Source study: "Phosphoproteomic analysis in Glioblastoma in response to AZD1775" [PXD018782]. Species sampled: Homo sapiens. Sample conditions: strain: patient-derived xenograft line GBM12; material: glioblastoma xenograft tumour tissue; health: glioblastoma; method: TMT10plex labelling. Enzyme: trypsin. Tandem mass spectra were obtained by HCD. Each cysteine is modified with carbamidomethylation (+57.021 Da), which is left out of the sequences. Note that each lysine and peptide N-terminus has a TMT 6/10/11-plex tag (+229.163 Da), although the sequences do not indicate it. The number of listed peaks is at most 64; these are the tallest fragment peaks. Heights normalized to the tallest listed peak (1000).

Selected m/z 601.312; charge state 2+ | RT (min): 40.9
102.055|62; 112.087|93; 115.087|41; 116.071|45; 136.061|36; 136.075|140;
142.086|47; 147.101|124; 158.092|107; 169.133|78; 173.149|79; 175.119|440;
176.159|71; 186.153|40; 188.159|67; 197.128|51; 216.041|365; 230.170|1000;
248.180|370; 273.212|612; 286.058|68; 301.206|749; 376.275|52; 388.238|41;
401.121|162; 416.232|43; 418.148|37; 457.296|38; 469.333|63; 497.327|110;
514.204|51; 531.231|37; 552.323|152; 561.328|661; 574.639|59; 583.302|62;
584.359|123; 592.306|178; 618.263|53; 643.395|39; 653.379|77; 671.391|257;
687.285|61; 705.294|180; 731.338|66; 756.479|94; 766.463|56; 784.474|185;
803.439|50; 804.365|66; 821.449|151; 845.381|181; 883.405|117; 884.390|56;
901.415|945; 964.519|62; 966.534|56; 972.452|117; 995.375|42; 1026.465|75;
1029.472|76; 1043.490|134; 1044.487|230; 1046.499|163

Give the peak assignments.
230.170 tag ion
901.415 y7+
301.206 b1+
273.212 a1+
175.119 y1+
216.041 immonium Y(ph)
671.391 b5+
784.474 b6+
705.294 y5+
592.306 precursor-H2O++
401.121 y2-NH3+
552.323 precursor-H3PO4++
136.075 immonium Y
584.359 b4+
883.405 y7-H2O+
497.327 b3+
158.092 y1-NH3+
756.479 a6+
112.087 immonium R-NH3
169.133 int(PV-CO)
653.379 b5-H2O+
804.365 y6+
469.333 a3+
687.285 y5-H2O+
766.463 b6-H2O+
884.390 y7-NH3+
618.263 y4+
197.128 int(PV)
514.204 y3-NH3+
643.395 a5+
418.148 y2+
531.231 y3+

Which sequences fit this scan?
APVSSLY[+79.9663]R, confident, 99%